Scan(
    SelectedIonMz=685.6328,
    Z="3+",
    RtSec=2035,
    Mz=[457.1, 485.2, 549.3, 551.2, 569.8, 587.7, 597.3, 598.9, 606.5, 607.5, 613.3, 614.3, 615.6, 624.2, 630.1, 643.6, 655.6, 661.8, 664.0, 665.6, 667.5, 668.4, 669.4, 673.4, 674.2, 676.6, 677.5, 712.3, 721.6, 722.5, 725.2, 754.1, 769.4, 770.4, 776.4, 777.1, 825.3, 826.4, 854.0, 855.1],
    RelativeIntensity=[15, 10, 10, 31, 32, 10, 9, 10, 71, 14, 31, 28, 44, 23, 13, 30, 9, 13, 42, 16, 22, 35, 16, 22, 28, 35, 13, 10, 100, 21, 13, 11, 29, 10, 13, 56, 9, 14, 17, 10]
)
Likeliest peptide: ANYHQPDEHGHYGPYGGR, 90%
Mods: none
Elemental formula: C90H119N29O28
Theoretical neutral mass: 2053.8779 Da
Intensity explained: 42%
Cleavages seen: 7 of 17
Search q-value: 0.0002
Organism: Acidithiobacillus caldus
Order taken from the database: A1-Y3, H4-Q5, P6-D7, H9-H11, P14-R18
Annotated peaks: 549.3 y5, 551.2 y10^2, 569.8 y15^3, 606.5 y6, 607.5 y6+i, 615.6 y11^2, 721.6 y13^2, 725.2 b12^2, 754.1 b13^2, 769.4 y7, 770.4 y7+i, 826.4 b7, 854.0 y15^2

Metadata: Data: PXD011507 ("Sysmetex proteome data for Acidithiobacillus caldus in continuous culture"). Source species: Acidithiobacillus caldus. Reference proteome of the acidophilic sulfur-oxidising bacterium Acidithiobacillus caldus grown axenically in continuous culture, part of a biomining project studying planktonic and biofilm cells of single and mixed acidophile cultures on chalcopyrite. Recorded for this sample: strain: DSM 8584; genome: GCF_000175575.2; setting: axenic continuous culture, 38 °C; medium: Mackintosh basal salt medium with 5 mM potassium tetrathionate, pH 2.0. Peptides were produced with trypsin as the protease. Instrument = LTQ Orbitrap Elite; fragmentation = CID. Expect fragment mass errors of up to 0.5 m/z.